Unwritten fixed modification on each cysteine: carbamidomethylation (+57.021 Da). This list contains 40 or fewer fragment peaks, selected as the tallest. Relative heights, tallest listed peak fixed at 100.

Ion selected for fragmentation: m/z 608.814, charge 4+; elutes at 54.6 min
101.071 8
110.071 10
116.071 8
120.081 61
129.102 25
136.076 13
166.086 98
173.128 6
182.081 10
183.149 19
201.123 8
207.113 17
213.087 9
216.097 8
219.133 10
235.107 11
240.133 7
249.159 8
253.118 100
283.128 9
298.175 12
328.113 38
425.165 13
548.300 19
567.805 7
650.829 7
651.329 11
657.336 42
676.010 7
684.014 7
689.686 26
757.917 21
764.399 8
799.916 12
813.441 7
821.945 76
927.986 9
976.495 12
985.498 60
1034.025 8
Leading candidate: SQKKESEKRNVTVQPDDPISF
Conf.: good, 90%
Close rivals: nothing close
Modifications: none | Molecular formula: C104H170N30O37 | Calculated mass: 2431.2343 Da | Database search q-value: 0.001 | Order not shown by the fragments: S1-Q2, K3-V13, P15-D16
Fragment assignments: 101.071 = imm. Q, 120.081 = imm. F, 166.086 = y(1), 173.128 = internal VT-28, 201.123 = internal VT, 213.087 = internal PD, 216.097 = b(2), 235.107 = y(2)-18, 253.118 = y(2), 298.175 = internal PIS, 328.113 = internal PDD, 425.165 = internal PDDP, 548.300 = b(14)^3, 657.336 = b(17)^3, 689.686 = b(18)^3, 757.917 = b(13)^2, 799.916 = y(14)-17^2, 821.945 = b(14)^2, 927.986 = b(16)^2, 976.495 = b(17)-18^2, 985.498 = b(17)^2, 1034.025 = b(18)^2

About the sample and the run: Sample source (organism): Homo sapiens. Sample conditions: material: prefrontal cortex, sarkosyl-insoluble filament extract; clinical group: FTLD-TDP type C; extract: sarkosyl-insoluble, chymotrypsin digest; fraction: 2. Enzyme: chymotrypsin. Mass spectrometer: Q Exactive Plus. Fragmentation method: HCD.